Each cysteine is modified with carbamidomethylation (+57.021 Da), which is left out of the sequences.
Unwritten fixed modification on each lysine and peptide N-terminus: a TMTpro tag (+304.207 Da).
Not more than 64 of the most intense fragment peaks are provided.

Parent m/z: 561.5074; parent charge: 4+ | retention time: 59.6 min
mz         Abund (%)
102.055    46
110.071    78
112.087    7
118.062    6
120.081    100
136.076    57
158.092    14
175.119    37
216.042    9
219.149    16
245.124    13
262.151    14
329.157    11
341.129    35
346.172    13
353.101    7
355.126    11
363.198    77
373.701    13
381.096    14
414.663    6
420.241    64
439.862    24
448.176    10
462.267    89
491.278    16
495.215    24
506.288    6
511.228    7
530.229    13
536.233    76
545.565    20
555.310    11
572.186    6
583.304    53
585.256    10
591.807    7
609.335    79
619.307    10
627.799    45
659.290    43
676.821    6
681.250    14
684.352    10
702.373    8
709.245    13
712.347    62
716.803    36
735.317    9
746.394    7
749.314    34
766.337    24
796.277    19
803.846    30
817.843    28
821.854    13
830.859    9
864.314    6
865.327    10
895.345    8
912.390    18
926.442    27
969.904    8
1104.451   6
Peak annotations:
102.055	immonium E
110.071	immonium H
112.087	immonium R-NH3
120.081	immonium F
136.076	immonium Y
158.092	y1-NH3
175.119	y1
216.042	immonium Y(ph)
245.124	y2-NH3
262.151	y2
329.157	int(DGR)
346.172	y3-NH3
353.101	int(Y(+79.97)H-CO)
363.198	y3
373.701	y6²⁺
381.096	int(Y(+79.97)H)
420.241	b1
439.862	y10³⁺
462.267	y4
495.215	y7²⁺
511.228	y12³⁺
545.565	b10³⁺
555.310	a2
572.186	int(GRDY(+79.97))
583.304	b2
609.335	y5
627.799	b8²⁺
659.290	y10²⁺
684.352	a3
712.347	b3
716.803	y11²⁺
746.394	y6
749.314	b9²⁺
766.337	y12²⁺
817.843	b10²⁺
821.854	y13-H2O²⁺
830.859	y13²⁺
912.390	y14²⁺
926.442	b5
1104.451	y8
Plausible peptides:
1. DYEVDGRDY(+79.97)HFVTSR 0.99
Mods: phosphorylation on Y9; Formula: C89[13C]7H141N24[15N]2O34P; Theoretical neutral mass: 2242.0017 Da; Mass error: -0.5 ppm; Intensity explained: 78%; Backbone bonds with an ion: 13 of 14; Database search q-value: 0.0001; Protein: Disks large homolog 1 (DLG1, Q12959); Location: 752-766; Species: Homo sapiens; Order not shown by the fragments: G6-R7

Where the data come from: Biological source: Homo sapiens. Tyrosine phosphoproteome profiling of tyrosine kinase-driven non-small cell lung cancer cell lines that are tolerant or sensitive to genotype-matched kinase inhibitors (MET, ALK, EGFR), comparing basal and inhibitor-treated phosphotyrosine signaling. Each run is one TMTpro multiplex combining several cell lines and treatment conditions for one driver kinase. Digested with trypsin. MS/MS on Orbitrap Exploris 480, fragmentation by HCD.